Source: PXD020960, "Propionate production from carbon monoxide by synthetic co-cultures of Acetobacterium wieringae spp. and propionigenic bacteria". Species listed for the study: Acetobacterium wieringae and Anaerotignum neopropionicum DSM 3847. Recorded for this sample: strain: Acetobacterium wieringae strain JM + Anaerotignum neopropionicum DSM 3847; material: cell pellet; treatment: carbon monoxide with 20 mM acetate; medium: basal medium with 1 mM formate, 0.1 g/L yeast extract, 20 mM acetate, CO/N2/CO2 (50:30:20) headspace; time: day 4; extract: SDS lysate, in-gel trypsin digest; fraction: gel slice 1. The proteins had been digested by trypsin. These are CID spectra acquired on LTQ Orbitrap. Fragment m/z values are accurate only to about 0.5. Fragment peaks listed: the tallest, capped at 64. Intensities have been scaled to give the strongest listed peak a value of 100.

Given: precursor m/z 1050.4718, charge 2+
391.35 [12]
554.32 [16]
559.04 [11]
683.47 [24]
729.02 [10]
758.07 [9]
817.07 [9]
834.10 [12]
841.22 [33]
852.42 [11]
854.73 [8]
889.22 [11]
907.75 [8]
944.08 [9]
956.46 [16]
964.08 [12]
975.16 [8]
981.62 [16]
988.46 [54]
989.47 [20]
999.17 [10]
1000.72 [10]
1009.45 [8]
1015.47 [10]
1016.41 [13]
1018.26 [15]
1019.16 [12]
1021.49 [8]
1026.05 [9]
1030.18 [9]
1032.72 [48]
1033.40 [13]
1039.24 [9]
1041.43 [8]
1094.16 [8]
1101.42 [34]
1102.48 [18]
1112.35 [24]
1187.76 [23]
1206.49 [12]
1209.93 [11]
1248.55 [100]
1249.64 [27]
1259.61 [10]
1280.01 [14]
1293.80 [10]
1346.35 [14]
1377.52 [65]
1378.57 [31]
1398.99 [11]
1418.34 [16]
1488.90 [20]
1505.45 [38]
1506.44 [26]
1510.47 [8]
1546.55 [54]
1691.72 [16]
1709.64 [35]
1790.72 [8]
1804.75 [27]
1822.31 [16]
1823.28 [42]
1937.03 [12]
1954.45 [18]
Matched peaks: 391.35 y3; 554.32 y4; 683.47 y5; 841.22 y7; 988.46 y8; 1101.42 y9; 1248.55 y10; 1377.52 y11; 1505.45 y12; 956.46 y16++; 852.42 b8; 999.17 b9; 1112.35 b10; 1259.61 b11; 1346.35 b12; 1546.55 b14; 1709.64 b15; 834.10 b8-H2O; 1691.72 b15-H2O; 1804.75 b16-H2O; 1041.43 p-H2O++; 989.47 y8 M+1; 1102.48 y9 M+1; 1249.64 y10 M+1; 1378.57 y11 M+1; 1506.44 y12 M+1
Plausible peptides:
* GMSSTMQEFLM(+15.99)SAEYIMK [90%]
Mods: oxidation on M11
Chemical formula: C89H142N20O30S4
Precursor error: +9.8 ppm
Matched intensity: 59%
Backbone bonds with an ion: 11 of 17
Protein's organism: Acetobacterium wieringae
Measured neutral mass: 2098.929 Da
Residues the ladder does not order: G1-M2, S3-M6, I16-K18